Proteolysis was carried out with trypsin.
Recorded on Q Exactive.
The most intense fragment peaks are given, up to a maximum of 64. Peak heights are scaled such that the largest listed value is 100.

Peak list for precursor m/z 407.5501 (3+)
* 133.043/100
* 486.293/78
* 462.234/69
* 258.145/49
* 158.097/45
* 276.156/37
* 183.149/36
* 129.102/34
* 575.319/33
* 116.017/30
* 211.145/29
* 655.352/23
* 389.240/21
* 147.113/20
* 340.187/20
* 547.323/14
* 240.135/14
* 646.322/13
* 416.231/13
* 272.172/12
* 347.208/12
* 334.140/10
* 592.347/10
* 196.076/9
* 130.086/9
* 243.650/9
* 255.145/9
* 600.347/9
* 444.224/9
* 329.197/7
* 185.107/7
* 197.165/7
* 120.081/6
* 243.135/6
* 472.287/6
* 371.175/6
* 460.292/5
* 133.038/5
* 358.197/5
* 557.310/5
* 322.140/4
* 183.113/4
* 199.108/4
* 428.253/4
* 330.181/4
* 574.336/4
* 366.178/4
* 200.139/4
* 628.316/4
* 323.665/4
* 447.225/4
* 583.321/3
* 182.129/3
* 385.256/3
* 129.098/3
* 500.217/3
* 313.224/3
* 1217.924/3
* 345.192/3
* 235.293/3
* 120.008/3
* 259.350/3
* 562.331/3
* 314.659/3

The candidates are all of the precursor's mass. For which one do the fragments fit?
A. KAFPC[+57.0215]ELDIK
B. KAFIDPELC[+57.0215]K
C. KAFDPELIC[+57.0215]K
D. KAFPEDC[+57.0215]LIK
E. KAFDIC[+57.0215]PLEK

Candidate E: KAFDIC[+57.0215]PLEK.

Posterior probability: 99%
Fragment assignments: 120.081 imm. F, 129.102 y1-18, 130.086 y1-17, 133.043 imm. C(cam), 147.113 y1, 182.129 b2-18, 183.113 b2-17, 183.149 int PL-28, 200.139 b2, 211.145 int PL, 243.135 int LE, 243.650 y4^2, 258.145 y2-18, 276.156 y2, 314.659 y5-18^2, 323.665 y5^2, 329.197 b3-18, 330.181 b3-17, 334.140 int AFD, 340.187 int PLE, 347.208 b3, 371.175 int IC[+57.0215]P, 389.240 y3, 444.224 b4-18, 447.225 int AFDI, 462.234 b4, 486.293 y4, 500.217 int C[+57.0215]PLE, 547.323 a5, 557.310 b5-18, 575.319 b5, 628.316 y5-18, 646.322 y5